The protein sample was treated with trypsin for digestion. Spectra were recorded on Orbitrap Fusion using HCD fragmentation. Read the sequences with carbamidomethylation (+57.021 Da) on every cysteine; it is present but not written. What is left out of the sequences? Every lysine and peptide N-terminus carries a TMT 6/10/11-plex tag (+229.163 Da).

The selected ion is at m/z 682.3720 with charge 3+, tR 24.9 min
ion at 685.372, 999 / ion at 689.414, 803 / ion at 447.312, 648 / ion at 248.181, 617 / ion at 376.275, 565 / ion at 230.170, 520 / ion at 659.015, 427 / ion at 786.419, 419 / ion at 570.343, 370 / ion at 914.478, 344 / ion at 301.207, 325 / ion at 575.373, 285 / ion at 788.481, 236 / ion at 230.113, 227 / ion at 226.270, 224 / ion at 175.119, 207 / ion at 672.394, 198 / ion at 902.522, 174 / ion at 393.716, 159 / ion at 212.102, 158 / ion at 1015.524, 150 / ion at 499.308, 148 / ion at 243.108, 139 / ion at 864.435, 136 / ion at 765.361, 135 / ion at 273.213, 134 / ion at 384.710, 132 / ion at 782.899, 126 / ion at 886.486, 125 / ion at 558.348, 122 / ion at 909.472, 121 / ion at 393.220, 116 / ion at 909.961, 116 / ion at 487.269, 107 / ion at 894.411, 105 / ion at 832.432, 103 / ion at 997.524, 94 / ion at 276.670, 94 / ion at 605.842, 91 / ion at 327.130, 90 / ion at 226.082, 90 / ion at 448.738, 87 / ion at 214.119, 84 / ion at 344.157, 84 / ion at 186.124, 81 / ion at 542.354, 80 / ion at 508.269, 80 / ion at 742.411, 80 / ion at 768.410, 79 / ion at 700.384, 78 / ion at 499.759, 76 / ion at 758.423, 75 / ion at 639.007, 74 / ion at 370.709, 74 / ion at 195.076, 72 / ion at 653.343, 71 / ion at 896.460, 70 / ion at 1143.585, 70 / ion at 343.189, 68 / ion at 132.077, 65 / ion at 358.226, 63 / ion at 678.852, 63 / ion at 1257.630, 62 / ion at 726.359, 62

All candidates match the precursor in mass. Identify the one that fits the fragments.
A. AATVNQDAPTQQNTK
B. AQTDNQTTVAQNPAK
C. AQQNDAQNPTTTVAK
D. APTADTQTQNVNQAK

APTADTQTQNVNQAK, listed as D.

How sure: 0.99
Assigned peaks:
- 376.275: y1
- 447.312: y2
- 575.373: y3
- 689.414: y4
- 788.481: y5
- 902.522: y6
- 301.207: b1
- 499.308: b3
- 570.343: b4
- 685.372: b5
- 786.419: b6
- 914.478: b7
- 1015.524: b8
- 1143.585: b9
- 1257.630: b10
- 558.348: y3-NH3
- 672.394: y4-NH3
- 864.435: y14-NH3 2+
- 768.410: b6-H2O
- 896.460: b7-H2O
- 997.524: b8-H2O
- 273.213: a1
- 758.423: a6
- 886.486: a7
- 186.124: int. NV-CO
- 212.102: int. TQ-H2O
- 214.119: int. NV
- 230.113: int. TQ
- 243.108: int. QN
- 344.157: int. TQN
- 230.170: intact tag